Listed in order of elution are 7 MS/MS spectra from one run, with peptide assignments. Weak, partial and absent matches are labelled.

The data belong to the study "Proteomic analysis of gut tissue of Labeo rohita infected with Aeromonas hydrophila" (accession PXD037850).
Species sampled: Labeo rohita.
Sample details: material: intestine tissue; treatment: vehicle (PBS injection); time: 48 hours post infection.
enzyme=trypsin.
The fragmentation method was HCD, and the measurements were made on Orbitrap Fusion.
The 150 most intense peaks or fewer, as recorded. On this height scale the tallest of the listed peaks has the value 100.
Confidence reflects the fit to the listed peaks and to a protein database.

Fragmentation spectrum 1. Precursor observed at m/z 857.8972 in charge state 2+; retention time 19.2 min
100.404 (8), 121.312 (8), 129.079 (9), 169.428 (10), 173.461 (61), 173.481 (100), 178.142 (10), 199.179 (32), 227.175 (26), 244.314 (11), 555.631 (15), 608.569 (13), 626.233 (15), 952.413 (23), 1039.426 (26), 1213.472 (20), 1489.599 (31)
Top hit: IITSSSSSSSSSGGGGGSGR (0.60)
Peak annotations: 952.41 = y12, 1039.43 = y13, 227.18 = b2, 199.18 = a2

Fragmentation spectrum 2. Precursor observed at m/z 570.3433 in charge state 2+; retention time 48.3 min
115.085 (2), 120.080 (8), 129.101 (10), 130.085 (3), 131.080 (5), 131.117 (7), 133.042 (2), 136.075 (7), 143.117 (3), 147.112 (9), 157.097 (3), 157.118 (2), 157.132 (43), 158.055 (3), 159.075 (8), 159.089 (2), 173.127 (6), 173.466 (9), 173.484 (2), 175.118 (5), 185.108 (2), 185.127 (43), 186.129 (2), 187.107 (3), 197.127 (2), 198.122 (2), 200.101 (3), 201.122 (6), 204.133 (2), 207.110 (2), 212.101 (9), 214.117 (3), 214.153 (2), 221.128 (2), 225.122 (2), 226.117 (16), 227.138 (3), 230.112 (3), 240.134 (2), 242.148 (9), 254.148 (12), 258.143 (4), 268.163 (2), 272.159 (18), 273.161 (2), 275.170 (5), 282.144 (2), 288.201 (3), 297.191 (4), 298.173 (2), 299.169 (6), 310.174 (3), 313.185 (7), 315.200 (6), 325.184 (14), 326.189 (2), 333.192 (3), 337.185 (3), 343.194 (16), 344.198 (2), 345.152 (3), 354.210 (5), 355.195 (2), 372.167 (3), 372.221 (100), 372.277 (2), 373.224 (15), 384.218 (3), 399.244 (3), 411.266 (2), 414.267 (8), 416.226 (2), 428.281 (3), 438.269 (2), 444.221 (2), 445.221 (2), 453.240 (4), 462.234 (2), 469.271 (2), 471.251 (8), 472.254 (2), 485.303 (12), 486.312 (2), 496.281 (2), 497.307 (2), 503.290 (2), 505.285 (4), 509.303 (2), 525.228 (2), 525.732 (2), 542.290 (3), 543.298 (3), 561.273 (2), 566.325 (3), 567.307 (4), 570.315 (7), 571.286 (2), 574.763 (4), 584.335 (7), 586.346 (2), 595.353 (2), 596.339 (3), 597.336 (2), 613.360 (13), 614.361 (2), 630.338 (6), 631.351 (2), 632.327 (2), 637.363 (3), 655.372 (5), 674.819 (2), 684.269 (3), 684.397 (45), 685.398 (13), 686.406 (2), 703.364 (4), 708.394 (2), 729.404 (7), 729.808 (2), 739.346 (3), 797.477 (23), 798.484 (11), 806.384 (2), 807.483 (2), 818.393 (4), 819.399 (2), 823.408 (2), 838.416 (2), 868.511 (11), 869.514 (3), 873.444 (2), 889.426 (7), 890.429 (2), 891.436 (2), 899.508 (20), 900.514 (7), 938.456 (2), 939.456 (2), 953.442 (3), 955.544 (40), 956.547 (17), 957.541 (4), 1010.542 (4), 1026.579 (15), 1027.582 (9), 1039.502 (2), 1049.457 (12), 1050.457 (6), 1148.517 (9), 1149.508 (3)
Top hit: IASALAQIPQK (0.99)
Peak annotations: 147.11 = y1, 275.17 = y2, 372.22 = y3, 485.30 = y4, 613.36 = y5, 684.40 = y6, 797.48 = y7, 399.24 = y7²⁺, 868.51 = y8, 955.54 = y9, 1026.58 = y10, 185.13 = b2, 272.16 = b3, 343.19 = b4, 655.37 = b7, 129.10 = y1-H2O, 130.09 = y1-NH3, 258.14 = y2-NH3, 354.21 = y3-H2O, 355.20 = y3-NH3, 596.34 = y5-NH3, 469.27 = y9-H2O²⁺, 505.29 = y10-NH3²⁺, 254.15 = b3-H2O, 325.18 = b4-H2O, 438.27 = b5-H2O, 509.30 = b6-H2O, 637.36 = b7-H2O, 157.13 = a2, 315.20 = a4, 131.08 = int. AS-CO, 159.08 = int. AS, 198.12 = int. PQ-CO, 200.10 = int. AQ, 212.10 = int. ASA-H2O, 214.15 = int. QI-CO, 226.12 = int. PQ, 230.11 = int. ASA, 242.15 = int. QI, 313.19 = int. LAQ, 384.22 = int. ALAQ, 186.13 = b2 M+1, 273.16 = b3 M+1, 326.19 = b4-H2O M+1, 344.20 = b4 M+1, 373.22 = y3 M+1, 614.36 = y5 M+1, 685.40 = y6 M+1, 686.41 = y6 M+2, 798.48 = y7 M+1, 869.51 = y8 M+1, 956.55 = y9 M+1, 1027.58 = y10 M+1
Further peaks fit a co-eluting peptide: VGGFTVVC(cam)ADAEEAKR (3+), giving 157.10 = b2, 175.12 = y1, 214.12 = b3, 503.29 = y4, 632.33 = y5, 703.36 = y6, 818.39 = y7, 889.43 = y8, 891.44 = b9, 1049.46 = y9

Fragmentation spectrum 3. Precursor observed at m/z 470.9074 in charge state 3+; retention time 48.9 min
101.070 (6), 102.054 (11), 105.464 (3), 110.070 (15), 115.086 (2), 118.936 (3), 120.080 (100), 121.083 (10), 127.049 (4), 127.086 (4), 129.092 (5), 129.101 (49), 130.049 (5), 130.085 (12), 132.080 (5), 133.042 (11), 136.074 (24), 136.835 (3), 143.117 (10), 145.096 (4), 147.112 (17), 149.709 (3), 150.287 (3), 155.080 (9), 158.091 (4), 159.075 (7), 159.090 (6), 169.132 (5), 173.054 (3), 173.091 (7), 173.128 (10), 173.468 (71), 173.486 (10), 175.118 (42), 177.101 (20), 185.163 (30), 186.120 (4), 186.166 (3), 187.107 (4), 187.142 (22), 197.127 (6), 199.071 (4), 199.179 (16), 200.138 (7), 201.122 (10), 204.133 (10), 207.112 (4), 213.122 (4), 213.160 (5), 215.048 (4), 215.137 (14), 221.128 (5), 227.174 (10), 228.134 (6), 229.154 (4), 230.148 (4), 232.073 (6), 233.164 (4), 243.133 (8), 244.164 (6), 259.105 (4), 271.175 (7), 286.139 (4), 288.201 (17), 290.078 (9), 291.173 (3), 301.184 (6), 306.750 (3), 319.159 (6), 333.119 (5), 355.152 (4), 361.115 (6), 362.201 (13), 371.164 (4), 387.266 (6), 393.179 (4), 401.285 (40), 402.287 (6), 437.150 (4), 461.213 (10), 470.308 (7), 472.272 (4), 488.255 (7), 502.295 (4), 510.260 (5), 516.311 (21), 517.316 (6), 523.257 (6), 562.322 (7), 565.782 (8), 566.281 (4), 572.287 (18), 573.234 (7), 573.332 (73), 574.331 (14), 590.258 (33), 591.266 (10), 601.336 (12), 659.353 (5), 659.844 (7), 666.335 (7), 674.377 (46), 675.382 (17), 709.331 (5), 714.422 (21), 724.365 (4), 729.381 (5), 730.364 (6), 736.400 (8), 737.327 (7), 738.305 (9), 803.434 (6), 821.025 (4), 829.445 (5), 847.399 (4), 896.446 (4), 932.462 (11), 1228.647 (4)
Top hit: KTAC(cam)EFTGDILR (0.99)
Peak annotations: 175.12 = y1, 288.20 = y2, 401.29 = y3, 516.31 = y4, 573.33 = y5, 674.38 = y6, 230.15 = b2, 301.18 = b3, 461.21 = b4, 590.26 = b5, 737.33 = b6, 158.09 = y1-NH3, 271.18 = y2-NH3, 803.43 = y7-H2O, 213.12 = b2-NH3, 573.23 = b5-NH3, 709.33 = a6, 286.14 = int. GDI, 333.12 = int. TAC(cam), 361.12 = int. AC(cam)E, 102.05 = imm E, 120.08 = imm F, 133.04 = imm C(cam), 121.08 = imm F M+1, 402.29 = y3 M+1, 517.32 = y4 M+1, 574.33 = y5 M+1, 591.27 = b5 M+1, 675.38 = y6 M+1

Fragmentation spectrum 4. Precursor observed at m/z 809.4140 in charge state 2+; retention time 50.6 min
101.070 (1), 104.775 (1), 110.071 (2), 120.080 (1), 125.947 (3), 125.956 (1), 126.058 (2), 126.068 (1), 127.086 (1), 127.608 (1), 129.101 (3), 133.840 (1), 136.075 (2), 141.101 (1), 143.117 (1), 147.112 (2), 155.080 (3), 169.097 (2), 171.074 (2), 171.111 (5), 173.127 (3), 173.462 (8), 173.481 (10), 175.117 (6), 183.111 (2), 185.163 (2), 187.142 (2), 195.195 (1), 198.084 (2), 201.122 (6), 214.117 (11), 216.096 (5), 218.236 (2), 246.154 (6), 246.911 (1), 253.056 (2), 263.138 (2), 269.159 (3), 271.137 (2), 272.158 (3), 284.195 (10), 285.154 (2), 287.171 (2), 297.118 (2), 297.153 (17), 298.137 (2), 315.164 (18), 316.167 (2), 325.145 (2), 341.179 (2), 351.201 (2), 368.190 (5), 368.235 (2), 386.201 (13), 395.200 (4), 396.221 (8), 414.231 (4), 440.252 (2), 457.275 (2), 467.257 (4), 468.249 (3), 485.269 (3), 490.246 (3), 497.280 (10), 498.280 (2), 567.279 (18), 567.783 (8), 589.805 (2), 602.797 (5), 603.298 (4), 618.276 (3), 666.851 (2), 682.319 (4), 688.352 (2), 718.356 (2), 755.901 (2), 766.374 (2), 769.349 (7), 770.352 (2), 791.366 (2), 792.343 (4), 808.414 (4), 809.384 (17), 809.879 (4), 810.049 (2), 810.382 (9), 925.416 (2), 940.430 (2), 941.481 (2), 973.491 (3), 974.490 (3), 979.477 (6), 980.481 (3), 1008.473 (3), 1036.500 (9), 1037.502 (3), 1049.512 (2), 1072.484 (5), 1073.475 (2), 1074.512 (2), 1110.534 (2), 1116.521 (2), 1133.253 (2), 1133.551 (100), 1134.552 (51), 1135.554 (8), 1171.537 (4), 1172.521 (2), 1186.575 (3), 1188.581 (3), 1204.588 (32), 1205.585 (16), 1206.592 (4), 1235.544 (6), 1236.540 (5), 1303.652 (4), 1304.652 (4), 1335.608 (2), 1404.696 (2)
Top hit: VNTVAPGPISGTEGYR (0.99)
Peak annotations: 175.12 = y1, 395.20 = y3, 769.35 = y7, 979.48 = y9, 490.25 = y9²⁺, 1036.50 = y10, 1133.55 = y11, 567.28 = y11²⁺, 1204.59 = y12, 602.80 = y12²⁺, 1303.65 = y13, 1404.70 = y14, 214.12 = b2, 315.16 = b3, 414.23 = b4, 485.27 = b5, 1116.52 = y11-NH3, 1186.58 = y12-H2O, 297.15 = b3-H2O, 298.14 = b3-NH3, 396.22 = b4-H2O, 467.26 = b5-H2O, 287.17 = a3, 457.28 = a5, 127.09 = int. PG-CO, 141.10 = int. AP-CO, 143.12 = int. VA-CO, 155.08 = int. PG, 169.10 = int. AP, 171.11 = int. VA, 173.13 = int. TV-CO, 183.11 = int. TV-H2O, 198.08 = int. NT-H2O, 201.12 = int. TV, 216.10 = int. NT, 272.16 = int. TVA, 386.20 = int. NTVA, 136.08 = imm Y, 316.17 = b3 M+1, 567.78 = y11²⁺ M+1, 603.30 = y12²⁺ M+1, 770.35 = y7 M+1, 980.48 = y9 M+1, 1037.50 = y10 M+1, 1134.55 = y11 M+1, 1135.55 = y11 M+2, 1205.59 = y12 M+1, 1206.59 = y12 M+2, 1304.65 = y13 M+1

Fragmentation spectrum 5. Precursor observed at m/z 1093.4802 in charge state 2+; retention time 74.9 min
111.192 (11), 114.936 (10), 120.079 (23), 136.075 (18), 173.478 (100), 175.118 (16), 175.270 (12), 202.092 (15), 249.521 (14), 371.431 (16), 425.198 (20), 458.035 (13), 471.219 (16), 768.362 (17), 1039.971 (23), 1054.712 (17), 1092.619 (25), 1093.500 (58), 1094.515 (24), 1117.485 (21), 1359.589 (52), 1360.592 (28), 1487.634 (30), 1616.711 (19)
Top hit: TSFYAEQGGQSFDEGYMLR (0.90)
Peak annotations: 175.12 = y1, 768.36 = y6, 1117.49 = y9, 1359.59 = y12, 1487.63 = y13, 1616.71 = y14, 120.08 = imm F, 136.08 = imm Y, 1360.59 = y12 M+1

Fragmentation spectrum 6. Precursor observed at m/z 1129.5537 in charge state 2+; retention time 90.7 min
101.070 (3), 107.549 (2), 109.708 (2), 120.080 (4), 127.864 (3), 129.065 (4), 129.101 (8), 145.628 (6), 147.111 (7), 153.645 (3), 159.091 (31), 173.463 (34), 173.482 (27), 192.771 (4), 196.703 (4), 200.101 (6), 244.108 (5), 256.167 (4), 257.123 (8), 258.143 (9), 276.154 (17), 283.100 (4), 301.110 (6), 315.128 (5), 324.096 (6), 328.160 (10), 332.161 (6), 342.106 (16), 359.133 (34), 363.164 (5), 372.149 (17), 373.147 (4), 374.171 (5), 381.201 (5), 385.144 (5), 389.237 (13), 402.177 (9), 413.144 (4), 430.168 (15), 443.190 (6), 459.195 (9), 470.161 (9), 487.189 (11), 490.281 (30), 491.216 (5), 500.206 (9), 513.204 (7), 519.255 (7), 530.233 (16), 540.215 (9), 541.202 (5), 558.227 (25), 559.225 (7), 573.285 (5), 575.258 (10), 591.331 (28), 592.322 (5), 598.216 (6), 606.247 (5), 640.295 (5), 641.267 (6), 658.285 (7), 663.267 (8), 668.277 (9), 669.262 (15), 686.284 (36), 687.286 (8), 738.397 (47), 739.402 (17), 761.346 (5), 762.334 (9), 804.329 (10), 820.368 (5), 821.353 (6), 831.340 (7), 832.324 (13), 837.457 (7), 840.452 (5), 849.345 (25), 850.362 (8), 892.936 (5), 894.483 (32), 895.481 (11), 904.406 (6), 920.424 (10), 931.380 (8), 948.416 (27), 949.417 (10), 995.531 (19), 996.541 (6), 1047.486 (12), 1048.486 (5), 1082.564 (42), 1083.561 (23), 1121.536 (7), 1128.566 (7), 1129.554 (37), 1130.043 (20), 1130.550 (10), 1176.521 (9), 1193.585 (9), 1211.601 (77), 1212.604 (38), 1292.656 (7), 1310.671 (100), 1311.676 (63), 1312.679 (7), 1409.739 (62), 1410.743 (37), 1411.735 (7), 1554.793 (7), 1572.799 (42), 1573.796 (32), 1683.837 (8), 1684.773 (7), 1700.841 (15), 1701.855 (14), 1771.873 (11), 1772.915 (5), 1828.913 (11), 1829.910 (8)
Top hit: WGDAGAQYVVESTGVFTTIEK (0.99)
Peak annotations: 147.11 = y1, 276.15 = y2, 389.24 = y3, 490.28 = y4, 591.33 = y5, 738.40 = y6, 837.46 = y7, 894.48 = y8, 995.53 = y9, 1082.56 = y10, 1211.60 = y11, 1310.67 = y12, 1409.74 = y13, 1572.80 = y14, 1700.84 = y15, 1828.91 = y17, 244.11 = b2, 359.13 = b3, 430.17 = b4, 487.19 = b5, 558.23 = b6, 686.28 = b7, 849.35 = b8, 948.42 = b9, 1047.49 = b10, 1176.52 = b11, 129.10 = y1-H2O, 258.14 = y2-H2O, 1193.59 = y11-H2O, 1292.66 = y12-H2O, 1554.79 = y14-H2O, 1683.84 = y15-NH3, 540.22 = b6-H2O, 668.28 = b7-H2O, 669.26 = b7-NH3, 831.34 = b8-H2O, 832.32 = b8-NH3, 931.38 = b9-NH3, 402.18 = a4, 459.20 = a5, 530.23 = a6, 658.29 = a7, 821.35 = a8, 920.42 = a9, 129.07 = int. AG, 200.10 = int. AQ, 257.12 = int. GAQ, 301.11 = int. GDAG, 315.13 = int. DAGA, 328.16 = int. AGAQ, 363.16 = int. AQY, 101.07 = imm Q, 120.08 = imm F, 159.09 = imm W, 687.29 = b7 M+1, 739.40 = y6 M+1, 895.48 = y8 M+1, 949.42 = b9 M+1, 996.54 = y9 M+1, 1048.49 = b10 M+1, 1083.56 = y10 M+1, 1212.60 = y11 M+1, 1311.68 = y12 M+1, 1312.68 = y12 M+2, 1410.74 = y13 M+1, 1411.74 = y13 M+2, 1573.80 = y14 M+1, 1701.86 = y15 M+1, 1829.91 = y17 M+1

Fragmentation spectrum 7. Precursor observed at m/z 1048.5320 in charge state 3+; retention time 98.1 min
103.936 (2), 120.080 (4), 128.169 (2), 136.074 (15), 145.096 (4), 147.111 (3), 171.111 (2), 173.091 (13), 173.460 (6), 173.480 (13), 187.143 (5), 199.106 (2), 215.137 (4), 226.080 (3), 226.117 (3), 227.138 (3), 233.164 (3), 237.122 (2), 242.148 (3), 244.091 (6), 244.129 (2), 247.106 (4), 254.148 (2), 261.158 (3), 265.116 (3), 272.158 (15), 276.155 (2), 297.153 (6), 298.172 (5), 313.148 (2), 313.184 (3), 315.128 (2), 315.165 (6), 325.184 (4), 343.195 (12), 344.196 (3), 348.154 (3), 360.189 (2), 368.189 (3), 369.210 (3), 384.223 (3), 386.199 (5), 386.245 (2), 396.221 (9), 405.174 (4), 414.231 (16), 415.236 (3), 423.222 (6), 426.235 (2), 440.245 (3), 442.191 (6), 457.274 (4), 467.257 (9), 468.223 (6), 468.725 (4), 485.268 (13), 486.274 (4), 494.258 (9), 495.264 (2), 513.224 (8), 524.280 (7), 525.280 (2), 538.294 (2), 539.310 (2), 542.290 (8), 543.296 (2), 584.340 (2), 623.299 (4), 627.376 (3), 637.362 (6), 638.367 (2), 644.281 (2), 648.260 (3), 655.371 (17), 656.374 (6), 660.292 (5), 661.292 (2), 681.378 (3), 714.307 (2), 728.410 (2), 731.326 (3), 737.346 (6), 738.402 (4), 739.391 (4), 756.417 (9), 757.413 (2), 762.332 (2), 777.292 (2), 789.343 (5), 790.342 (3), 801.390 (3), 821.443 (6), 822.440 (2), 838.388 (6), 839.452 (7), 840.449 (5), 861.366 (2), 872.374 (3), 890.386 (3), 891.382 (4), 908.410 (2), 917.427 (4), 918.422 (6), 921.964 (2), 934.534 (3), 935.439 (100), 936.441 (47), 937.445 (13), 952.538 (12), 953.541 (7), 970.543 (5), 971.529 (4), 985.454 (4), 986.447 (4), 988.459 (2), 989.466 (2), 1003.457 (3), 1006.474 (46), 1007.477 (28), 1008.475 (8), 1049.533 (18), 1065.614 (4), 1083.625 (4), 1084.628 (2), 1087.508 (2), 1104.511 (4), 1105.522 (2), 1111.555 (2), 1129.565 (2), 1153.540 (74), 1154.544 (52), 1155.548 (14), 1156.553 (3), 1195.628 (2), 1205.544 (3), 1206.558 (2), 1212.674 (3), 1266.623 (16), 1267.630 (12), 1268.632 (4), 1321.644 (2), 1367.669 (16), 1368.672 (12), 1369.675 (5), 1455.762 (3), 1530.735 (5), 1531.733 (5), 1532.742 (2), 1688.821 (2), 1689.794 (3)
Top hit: TAVAAAGLTTLLENEGTYTIFAPTNEAFEK (0.99)
Peak annotations: 147.11 = y1, 276.16 = y2, 423.22 = y3, 494.26 = y4, 623.30 = y5, 737.35 = y6, 838.39 = y7, 935.44 = y8, 468.22 = y8²⁺, 1006.47 = y9, 1153.54 = y10, 1266.62 = y11, 1367.67 = y12, 1530.74 = y13, 1688.82 = y15, 1087.51 = y19²⁺, 173.09 = b2, 272.16 = b3, 343.20 = b4, 414.23 = b5, 485.27 = b6, 542.29 = b7, 655.37 = b8, 756.42 = b9, 970.54 = b11, 1083.63 = b12, 1212.67 = b13, 1455.76 = b15, 917.43 = y8-H2O, 918.42 = y8-NH3, 988.46 = y9-H2O, 1321.64 = y24-NH3²⁺, 254.15 = b3-H2O, 325.18 = b4-H2O, 396.22 = b5-H2O, 467.26 = b6-H2O, 524.28 = b7-H2O, 637.36 = b8-H2O, 738.40 = b9-H2O, 839.45 = b10-H2O, 952.54 = b11-H2O, 1065.61 = b12-H2O, 145.10 = a2, 457.27 = a6, 627.38 = a8, 171.11 = int. AV, 187.14 = int. LT-CO, 199.11 = int. PT, 215.14 = int. LT, 226.08 = int. EN-H2O, 233.16 = int. IF-CO, 237.12 = int. TY-CO, 242.15 = int. AVA, 244.09 = int. EN, 247.11 = int. TY-H2O, 261.16 = int. IF, 265.12 = int. TY, 313.15 = int. PTN, 313.18 = int. AVAA, 315.13 = int. NEA, 348.15 = int. EAF, 442.19 = int. PTNE, 513.22 = int. PTNEA, 660.29 = int. PTNEAF, 120.08 = imm F, 136.07 = imm Y, 344.20 = b4 M+1, 415.24 = b5 M+1, 468.73 = y8²⁺ M+1, 486.27 = b6 M+1, 495.26 = y4 M+1, 525.28 = b7-H2O M+1, 543.30 = b7 M+1, 638.37 = b8-H2O M+1, 656.37 = b8 M+1, 661.29 = int. PTNEAF M+1, 840.45 = b10-H2O M+1, 936.44 = y8 M+1, 937.45 = y8 M+2, 953.54 = b11-H2O M+1, 989.47 = y9-H2O M+1, 1007.48 = y9 M+1, 1008.48 = y9 M+2, 1084.63 = b12 M+1, 1154.54 = y10 M+1, 1155.55 = y10 M+2, 1156.55 = y10 M+3, 1267.63 = y11 M+1, 1268.63 = y11 M+2, 1368.67 = y12 M+1, 1369.68 = y12 M+2, 1531.73 = y13 M+1, 1532.74 = y13 M+2